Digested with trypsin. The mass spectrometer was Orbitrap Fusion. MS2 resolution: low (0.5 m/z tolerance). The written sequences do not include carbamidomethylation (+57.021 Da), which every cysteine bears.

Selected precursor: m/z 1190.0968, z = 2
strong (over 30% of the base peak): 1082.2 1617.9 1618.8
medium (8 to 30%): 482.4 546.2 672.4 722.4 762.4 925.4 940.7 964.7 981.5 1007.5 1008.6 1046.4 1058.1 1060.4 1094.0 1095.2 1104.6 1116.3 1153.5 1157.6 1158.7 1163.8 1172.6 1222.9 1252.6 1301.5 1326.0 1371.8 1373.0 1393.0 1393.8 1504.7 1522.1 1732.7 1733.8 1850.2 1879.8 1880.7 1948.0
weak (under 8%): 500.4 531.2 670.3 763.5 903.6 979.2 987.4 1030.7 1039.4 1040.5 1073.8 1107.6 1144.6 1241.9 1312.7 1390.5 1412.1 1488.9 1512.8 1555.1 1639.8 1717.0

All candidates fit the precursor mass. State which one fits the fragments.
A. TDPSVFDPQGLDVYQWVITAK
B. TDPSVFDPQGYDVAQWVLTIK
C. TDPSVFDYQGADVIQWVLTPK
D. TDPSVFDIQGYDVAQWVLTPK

The peptide is TDPSVFDPQGLDVYQWVITAK (A). The b and y ion matches total 16 for A, 11 for B, 8 for C and 9 for D.

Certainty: secure, 99%
Fragment ions:
- b5-H2O, 482.4
- b5, 500.4
- y5, 531.2
- b7, 762.4
- b7 iso1, 763.5
- y16²⁺, 940.7
- b9, 987.4
- y8, 1008.6
- y19²⁺, 1082.2
- y9, 1107.6
- b11, 1157.6
- y10, 1222.9
- b13, 1371.8
- y12, 1393.0
- y14, 1617.9
- y14 iso1, 1618.8
- y15, 1732.7
- y16, 1879.8
- y16 iso1, 1880.7
- b17, 1948.0